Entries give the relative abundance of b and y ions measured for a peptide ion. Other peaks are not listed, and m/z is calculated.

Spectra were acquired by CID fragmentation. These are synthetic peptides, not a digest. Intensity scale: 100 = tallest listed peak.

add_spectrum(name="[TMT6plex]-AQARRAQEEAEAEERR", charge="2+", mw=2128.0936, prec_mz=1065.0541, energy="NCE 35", data=[(460.263,4,"y3+"),(656.404,4,"b4+"),(660.342,2,"y5+"),(737.356,5,"y12++"),(770.905,5,"b12++"),(789.385,1,"y6+"),(812.505,2,"b5+"),(835.426,12,"b13++"),(860.422,5,"y7+"),(899.948,40,"b14++"),(914.954,2,"y15++"),(977.998,100,"b15++"),(989.465,20,"y8+"),(1011.601,18,"b7+"),(1118.507,1,"y9+"),(1140.644,8,"b8+"),(1246.566,4,"y10+"),(1317.603,2,"y11+"),(1340.723,1,"b10+"),(1469.766,6,"b11+"),(1540.803,1,"b12+"),(1669.846,5,"b13+"),(1798.888,4,"b14+"),(1954.989,4,"b15+")])

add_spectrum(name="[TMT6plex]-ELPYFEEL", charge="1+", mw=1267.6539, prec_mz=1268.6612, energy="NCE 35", data=[(359.213,4,"b1+"),(472.297,39,"b2+"),(537.255,7,"y4+"),(569.350,6,"b3+"),(732.413,23,"b4+"),(797.372,22,"y6+"),(879.481,36,"b5+"),(910.456,18,"y7+"),(1008.524,66,"b6+"),(1137.567,100,"b7+")])

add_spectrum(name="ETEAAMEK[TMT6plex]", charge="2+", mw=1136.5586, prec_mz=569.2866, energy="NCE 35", data=[(231.098,4,"b2+"),(354.202,2,"y4++"),(360.140,4,"b3+"),(376.276,62,"y1+"),(389.720,3,"y5++"),(431.177,7,"b4+"),(454.241,10,"y6++"),(502.214,23,"b5+"),(504.765,17,"y7++"),(505.318,86,"y2+"),(633.255,20,"b6+"),(636.359,100,"y3+"),(707.396,39,"y4+"),(762.297,17,"b7+"),(778.433,14,"y5+"),(907.476,5,"y6+")])

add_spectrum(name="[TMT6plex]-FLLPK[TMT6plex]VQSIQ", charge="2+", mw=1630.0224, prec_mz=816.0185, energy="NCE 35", data=[(377.239,22,"b1+"),(475.251,2,"y4+"),(490.323,49,"b2+"),(514.819,2,"y7++"),(529.362,9,"b5++"),(571.361,6,"y8++"),(578.897,18,"b6++"),(603.407,59,"b3+"),(627.903,4,"y9++"),(642.926,49,"b7++"),(686.442,93,"b8++"),(700.460,17,"b4+"),(742.984,100,"b9++"),(931.577,2,"y6+"),(1028.630,87,"y7+"),(1057.717,4,"b5+"),(1141.714,21,"y8+"),(1156.786,5,"b6+"),(1254.798,13,"y9+"),(1284.844,2,"b7+")])

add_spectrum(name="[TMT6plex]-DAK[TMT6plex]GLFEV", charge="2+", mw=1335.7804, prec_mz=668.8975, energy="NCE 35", data=[(345.197,13,"b1+"),(416.234,9,"b2+"),(472.302,21,"b5++"),(545.837,36,"b6++"),(610.358,100,"b7++"),(773.492,2,"b3+"),(830.514,1,"b4+"),(921.561,3,"y6+"),(943.598,3,"b5+"),(992.598,15,"y7+"),(1090.666,2,"b6+")])

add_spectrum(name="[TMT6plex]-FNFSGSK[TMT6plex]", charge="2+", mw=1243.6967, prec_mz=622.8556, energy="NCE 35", data=[(376.276,23,"y1+"),(377.239,50,"b1+"),(377.718,8,"y5++"),(463.308,26,"y2+"),(491.282,58,"b2+"),(520.329,48,"y3+"),(607.361,78,"y4+"),(638.350,38,"b3+"),(725.382,28,"b4+"),(754.430,56,"y5+"),(782.403,12,"b5+"),(868.473,100,"y6+"),(869.435,54,"b6+")])

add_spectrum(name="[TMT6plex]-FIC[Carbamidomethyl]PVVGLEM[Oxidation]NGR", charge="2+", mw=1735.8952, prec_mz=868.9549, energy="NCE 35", data=[(346.183,4,"y3+"),(377.239,72,"b1+"),(396.687,1,"y7++"),(490.323,91,"b2+"),(493.219,20,"y4+"),(544.282,3,"y10++"),(622.261,23,"y5+"),(650.353,100,"b3+"),(680.839,2,"y12++"),(735.345,5,"y6+"),(747.406,7,"b4+"),(792.367,40,"y7+"),(846.474,56,"b5+"),(891.435,20,"y8+"),(945.543,73,"b6+"),(990.504,5,"y9+"),(1002.564,15,"b7+"),(1087.556,87,"y10+"),(1115.648,23,"b8+"),(1244.691,45,"b9+"),(1247.587,68,"y11+"),(1360.671,47,"y12+"),(1391.726,6,"b10+"),(1505.769,4,"b11+"),(1562.791,7,"b12+")])

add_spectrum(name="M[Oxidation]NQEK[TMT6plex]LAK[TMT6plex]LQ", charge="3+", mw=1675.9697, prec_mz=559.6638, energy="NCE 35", data=[(260.160,20,"y2+"),(262.086,7,"b2+"),(344.731,5,"y4++"),(390.144,5,"b3+"),(401.273,54,"y5++"),(438.726,24,"b5++"),(495.268,42,"b6++"),(519.187,12,"b4+"),(530.787,51,"b7++"),(579.902,20,"y6++"),(617.418,42,"y3+"),(644.424,39,"y7++"),(688.456,44,"y4+"),(708.453,22,"y8++"),(709.416,100,"b8++"),(765.474,29,"y9++"),(765.958,88,"b9++"),(801.540,17,"y5+"),(876.445,5,"b5+"),(989.529,3,"b6+")])

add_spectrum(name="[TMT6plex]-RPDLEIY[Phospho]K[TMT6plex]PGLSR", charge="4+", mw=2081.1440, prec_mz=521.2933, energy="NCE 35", data=[(175.119,4,"y1+"),(242.166,1,"b2++"),(262.151,4,"y2+"),(265.158,2,"y5++"),(299.679,100,"b3++"),(356.221,8,"b4++"),(375.235,3,"y3+"),(377.204,2,"y7+++"),(386.271,3,"b1+"),(414.898,2,"y8+++"),(420.742,40,"b5++"),(432.257,2,"y4+"),(443.787,7,"y6++"),(457.913,1,"y9+++"),(477.285,9,"b6++"),(483.324,4,"b2+"),(495.607,3,"y10+++"),(529.309,10,"y5+"),(550.972,2,"b9+++"),(565.302,13,"y7++"),(566.301,4,"y12+++"),(569.979,12,"b10+++"),(598.351,14,"b3+"),(598.799,2,"b7++"),(607.674,30,"b11+++"),(621.844,49,"y8++"),(636.685,20,"b12+++"),(686.365,3,"y9++"),(742.907,58,"y10++"),(840.478,1,"b5+"),(848.947,3,"y12++")])

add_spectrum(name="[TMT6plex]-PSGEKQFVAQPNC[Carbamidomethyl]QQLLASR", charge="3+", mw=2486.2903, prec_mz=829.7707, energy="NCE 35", data=[(262.151,5,"y2+"),(333.188,10,"y3+"),(364.711,10,"b5++"),(428.740,10,"b6++"),(446.272,14,"y4+"),(471.276,5,"b3+"),(488.256,10,"y8++"),(502.274,14,"b7++"),(545.277,10,"y9++"),(551.808,29,"b8++"),(559.356,14,"y5+"),(587.327,24,"b9++"),(593.803,48,"y10++"),(600.319,10,"b4+"),(651.356,52,"b10++"),(657.833,10,"y11++"),(687.415,33,"y6+"),(693.351,10,"y12++"),(699.883,14,"b11++"),(728.414,29,"b5+"),(742.886,19,"y13++"),(756.904,19,"b12++"),(815.473,43,"y7+"),(816.420,19,"y14++"),(836.919,5,"b13++"),(856.473,14,"b6+"),(880.449,5,"y15++"),(900.949,5,"b14++"),(944.497,5,"y16++"),(964.978,10,"b15++"),(975.504,19,"y8+"),(1003.541,10,"b7+"),(1021.520,5,"b16++"),(1078.062,14,"b17++"),(1081.045,5,"y19++"),(1089.547,14,"y9+"),(1102.609,14,"b8+"),(1113.581,10,"b18++"),(1157.097,14,"b19++"),(1173.646,14,"b9+"),(1186.600,100,"y10+"),(1301.705,29,"b10+"),(1314.658,10,"y11+"),(1385.695,10,"y12+"),(1484.764,5,"y13+")])

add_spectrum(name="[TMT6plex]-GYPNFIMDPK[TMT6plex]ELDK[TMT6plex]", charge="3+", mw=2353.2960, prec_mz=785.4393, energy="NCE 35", data=[(376.276,10,"y1+"),(450.255,3,"b2+"),(491.303,1,"y2+"),(545.847,1,"y5++"),(594.374,100,"y6++"),(604.387,2,"y3+"),(651.887,1,"y7++"),(661.351,2,"b4+"),(733.429,4,"y4+"),(773.949,3,"y9++"),(808.419,1,"b5+"),(811.444,2,"b10++"),(847.484,2,"y10++"),(875.966,2,"b11++"),(921.503,2,"b6+"),(932.508,2,"b12++"),(953.031,5,"y12++"),(990.021,6,"b13++"),(1034.563,1,"y13++"),(1052.544,1,"b7+"),(1090.687,2,"y5+"),(1167.571,34,"b8+"),(1187.740,2,"y6+")])

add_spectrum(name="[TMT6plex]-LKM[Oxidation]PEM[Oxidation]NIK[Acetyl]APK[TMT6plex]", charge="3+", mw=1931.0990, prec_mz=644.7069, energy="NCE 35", data=[(188.642,2,"y1++"),(237.168,1,"y2++"),(272.686,1,"y3++"),(309.696,2,"b3++"),(343.254,4,"b1+"),(358.222,6,"b4++"),(376.276,38,"y1+"),(414.281,6,"y5++"),(422.744,8,"b5++"),(471.349,9,"b2+"),(473.328,100,"y2+"),(496.261,8,"b6++"),(544.366,62,"y3+"),(553.283,16,"b7++"),(609.342,17,"y8++"),(609.825,67,"b8++"),(618.385,27,"b3+"),(657.868,7,"y9++"),(694.878,46,"b9++"),(714.471,72,"y4+"),(715.437,26,"b4+"),(730.396,98,"b10++"),(731.386,21,"y10++"),(778.923,10,"b11++"),(795.433,2,"y11++"),(827.555,6,"y5+"),(844.480,6,"b5+"),(941.598,3,"y6+"),(991.515,3,"b6+"),(1088.634,2,"y7+"),(1105.558,3,"b7+"),(1218.642,4,"b8+")])

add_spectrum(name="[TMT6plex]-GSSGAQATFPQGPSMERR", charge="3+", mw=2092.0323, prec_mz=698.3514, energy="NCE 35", data=[(230.635,51,"y3++"),(287.192,7,"b1+"),(296.155,7,"y4++"),(331.220,93,"y2+"),(339.671,5,"y5++"),(374.224,5,"b2+"),(388.198,15,"y6++"),(416.708,29,"y7++"),(460.263,7,"y3+"),(461.256,12,"b3+"),(480.738,5,"y8++"),(518.277,59,"b4+"),(529.264,93,"y9++"),(589.314,66,"b5+"),(591.303,15,"y4+"),(602.798,46,"y10++"),(653.322,29,"y11++"),(678.335,34,"y5+"),(688.841,32,"y12++"),(717.373,66,"b6+"),(752.870,7,"y13++"),(775.388,15,"y6+"),(788.410,68,"b7+"),(816.899,29,"y15++"),(832.409,17,"y7+"),(860.415,20,"y16++"),(889.458,78,"b8+"),(903.931,24,"y17++"),(959.968,85,"b17++"),(960.468,88,"y8+"),(1036.526,100,"b9+"),(1057.521,44,"y9+"),(1204.589,7,"y10+"),(1261.637,17,"b11+"),(1305.637,2,"y11+"),(1318.659,7,"b12+"),(1762.827,5,"b16+")])